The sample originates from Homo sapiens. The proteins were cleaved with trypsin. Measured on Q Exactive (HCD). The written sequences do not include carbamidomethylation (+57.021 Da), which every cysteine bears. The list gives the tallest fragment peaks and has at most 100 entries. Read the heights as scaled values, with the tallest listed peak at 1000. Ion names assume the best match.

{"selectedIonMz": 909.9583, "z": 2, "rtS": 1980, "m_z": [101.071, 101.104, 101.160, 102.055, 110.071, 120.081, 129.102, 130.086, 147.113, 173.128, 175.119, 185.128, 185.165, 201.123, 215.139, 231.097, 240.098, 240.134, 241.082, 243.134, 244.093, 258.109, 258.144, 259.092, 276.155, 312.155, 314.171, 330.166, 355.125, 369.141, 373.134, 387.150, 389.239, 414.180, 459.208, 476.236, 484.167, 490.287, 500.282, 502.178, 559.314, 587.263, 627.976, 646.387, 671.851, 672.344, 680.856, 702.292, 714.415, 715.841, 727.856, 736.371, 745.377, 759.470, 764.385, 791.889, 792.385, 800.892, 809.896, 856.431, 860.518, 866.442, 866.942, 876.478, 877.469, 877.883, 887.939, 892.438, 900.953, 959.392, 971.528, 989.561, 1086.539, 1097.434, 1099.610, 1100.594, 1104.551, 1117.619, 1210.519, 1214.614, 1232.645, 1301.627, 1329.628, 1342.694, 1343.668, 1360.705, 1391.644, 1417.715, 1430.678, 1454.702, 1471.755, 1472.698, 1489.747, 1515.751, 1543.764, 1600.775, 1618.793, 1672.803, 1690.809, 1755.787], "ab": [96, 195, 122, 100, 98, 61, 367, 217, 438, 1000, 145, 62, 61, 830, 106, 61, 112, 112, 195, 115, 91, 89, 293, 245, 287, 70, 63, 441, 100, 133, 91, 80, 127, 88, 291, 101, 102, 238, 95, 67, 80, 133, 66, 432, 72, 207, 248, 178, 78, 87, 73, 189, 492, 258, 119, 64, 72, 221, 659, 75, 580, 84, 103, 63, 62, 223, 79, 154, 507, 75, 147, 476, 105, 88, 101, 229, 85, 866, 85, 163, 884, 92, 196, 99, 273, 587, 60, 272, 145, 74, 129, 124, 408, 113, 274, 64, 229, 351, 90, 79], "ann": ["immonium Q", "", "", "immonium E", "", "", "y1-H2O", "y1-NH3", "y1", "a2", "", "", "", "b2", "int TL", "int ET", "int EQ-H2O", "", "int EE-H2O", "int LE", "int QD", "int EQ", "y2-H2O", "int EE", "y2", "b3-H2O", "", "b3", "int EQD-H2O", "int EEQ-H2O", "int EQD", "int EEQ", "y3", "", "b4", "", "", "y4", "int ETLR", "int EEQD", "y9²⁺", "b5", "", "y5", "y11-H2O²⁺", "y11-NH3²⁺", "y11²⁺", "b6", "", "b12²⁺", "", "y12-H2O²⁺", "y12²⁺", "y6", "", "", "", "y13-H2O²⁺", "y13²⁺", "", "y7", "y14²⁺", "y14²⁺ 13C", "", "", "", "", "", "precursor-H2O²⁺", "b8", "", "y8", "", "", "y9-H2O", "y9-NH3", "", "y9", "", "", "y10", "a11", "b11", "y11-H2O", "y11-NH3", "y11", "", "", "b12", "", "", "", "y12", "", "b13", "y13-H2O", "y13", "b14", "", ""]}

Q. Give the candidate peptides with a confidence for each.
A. SLEEQDQETLRTLEK
Chance of being right: 99%

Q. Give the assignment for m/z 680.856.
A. m/z 680.856 corresponds to y11²⁺, i.e. the last 11 residues (QDQETLRTLEK), charge 2+.

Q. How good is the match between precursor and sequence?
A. Theoretical m/z 909.9576; mass error +0.7 ppm.

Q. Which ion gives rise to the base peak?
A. The peak at m/z 173.128 is the ion a2, which here means the first 2 residues (SL), charge 1+, minus CO.

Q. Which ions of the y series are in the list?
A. y1, y2, y3, y4, y5, y6, y7, y8, y9, y10, y11, y12, y13 and y14.